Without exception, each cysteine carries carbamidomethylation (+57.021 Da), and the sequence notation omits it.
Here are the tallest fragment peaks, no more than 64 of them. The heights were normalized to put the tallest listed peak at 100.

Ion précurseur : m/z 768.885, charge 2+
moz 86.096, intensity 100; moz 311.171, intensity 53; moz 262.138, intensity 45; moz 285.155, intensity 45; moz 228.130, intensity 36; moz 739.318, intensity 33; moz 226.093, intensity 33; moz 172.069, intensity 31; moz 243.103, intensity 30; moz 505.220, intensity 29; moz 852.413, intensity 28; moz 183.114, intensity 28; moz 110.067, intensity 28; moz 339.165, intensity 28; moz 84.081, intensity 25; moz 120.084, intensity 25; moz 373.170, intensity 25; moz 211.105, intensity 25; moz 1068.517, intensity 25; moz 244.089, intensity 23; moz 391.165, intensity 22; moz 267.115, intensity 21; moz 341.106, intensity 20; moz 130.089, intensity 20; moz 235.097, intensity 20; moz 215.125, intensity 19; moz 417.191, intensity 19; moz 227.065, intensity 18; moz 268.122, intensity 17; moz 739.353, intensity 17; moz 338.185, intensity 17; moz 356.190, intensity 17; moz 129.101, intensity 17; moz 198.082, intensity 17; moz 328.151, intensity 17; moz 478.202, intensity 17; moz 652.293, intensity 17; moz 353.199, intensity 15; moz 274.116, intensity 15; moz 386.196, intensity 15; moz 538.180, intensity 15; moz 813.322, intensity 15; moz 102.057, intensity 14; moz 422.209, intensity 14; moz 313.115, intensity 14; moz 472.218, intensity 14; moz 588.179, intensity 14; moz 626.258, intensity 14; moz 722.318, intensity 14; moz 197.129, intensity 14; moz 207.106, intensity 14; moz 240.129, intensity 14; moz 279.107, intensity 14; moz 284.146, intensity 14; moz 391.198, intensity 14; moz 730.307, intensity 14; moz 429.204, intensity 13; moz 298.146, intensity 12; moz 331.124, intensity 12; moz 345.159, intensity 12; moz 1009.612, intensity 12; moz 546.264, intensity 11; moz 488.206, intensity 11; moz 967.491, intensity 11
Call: LNGAITDLSFNEDK, confident
Elemental formula: C66H105N17O25
Calculated monoisotopic mass: 1535.7468 Da
Backbone bonds with an ion: 8 of 13
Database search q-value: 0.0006
Measured neutral mass: 1535.755 Da
Marked peaks:
84.08  imm(K-NH3)
86.10  imm(L/I)
129.10  y1-H2O
211.11  b2-NH3
228.13  b2
262.14  y2
268.12  b3-NH3
285.16  b3
338.19  b4-H2O
339.17  b4-NH3
356.19  b4
373.17  y3-H2O
488.21  y4-NH3
505.22  y4
652.29  y5
739.32  y6
852.41  y7

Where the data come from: Recorded for this sample: organism: Helicobacter pylori. The peptides come from proteins digested with trypsin.